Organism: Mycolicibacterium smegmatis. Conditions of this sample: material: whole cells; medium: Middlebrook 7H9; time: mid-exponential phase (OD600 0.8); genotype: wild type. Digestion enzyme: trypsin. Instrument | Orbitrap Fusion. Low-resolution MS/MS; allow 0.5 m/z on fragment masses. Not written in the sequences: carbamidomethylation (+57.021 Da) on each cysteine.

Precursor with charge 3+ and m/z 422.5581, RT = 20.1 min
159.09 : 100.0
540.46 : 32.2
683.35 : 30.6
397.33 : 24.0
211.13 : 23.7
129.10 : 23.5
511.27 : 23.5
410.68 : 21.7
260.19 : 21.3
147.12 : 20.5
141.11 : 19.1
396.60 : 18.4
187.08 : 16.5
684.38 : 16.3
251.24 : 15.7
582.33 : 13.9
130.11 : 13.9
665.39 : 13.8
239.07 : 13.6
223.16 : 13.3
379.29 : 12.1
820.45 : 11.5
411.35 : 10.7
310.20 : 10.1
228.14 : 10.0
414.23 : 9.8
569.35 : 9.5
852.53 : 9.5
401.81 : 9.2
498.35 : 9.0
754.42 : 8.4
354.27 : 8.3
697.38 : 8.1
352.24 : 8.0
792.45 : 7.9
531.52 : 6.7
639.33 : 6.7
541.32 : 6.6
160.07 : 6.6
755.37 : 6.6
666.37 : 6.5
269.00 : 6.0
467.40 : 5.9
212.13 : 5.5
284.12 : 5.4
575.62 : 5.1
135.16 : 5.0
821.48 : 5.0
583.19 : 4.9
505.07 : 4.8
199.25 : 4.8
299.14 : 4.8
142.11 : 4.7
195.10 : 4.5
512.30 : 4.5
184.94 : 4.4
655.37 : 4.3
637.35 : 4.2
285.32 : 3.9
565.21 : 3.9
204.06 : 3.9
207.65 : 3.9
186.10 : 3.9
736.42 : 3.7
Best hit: DAARPADATHLK, probability 99%
PTMs: none; Monoisotopic mass: 1264.6524 Da; Precursor mass error: +0.1 ppm; Cleavages seen: 9 of 11; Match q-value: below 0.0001; Protein match: Formiminoglutamate deiminase (hutF, A0QRN5); Organism: Mycolicibacterium smegmatis; Residues the ladder does not order: D1-A2, A3-R4
Peak labels: y1 at 147.12 | y2 at 260.19 | y3 at 397.33 | y4 at 498.35 | y5 at 569.35 | y8 at 852.53 | y10++ at 540.46 | b2 at 187.08 | b4 at 414.23 | b4++ at 207.65 | b5 at 511.27 | b6 at 582.33 | b7 at 697.38 | y1-H2O at 129.10 | y3-H2O at 379.29 | a2 at 159.09 | b5 M+1 at 512.30 | b6 M+1 at 583.19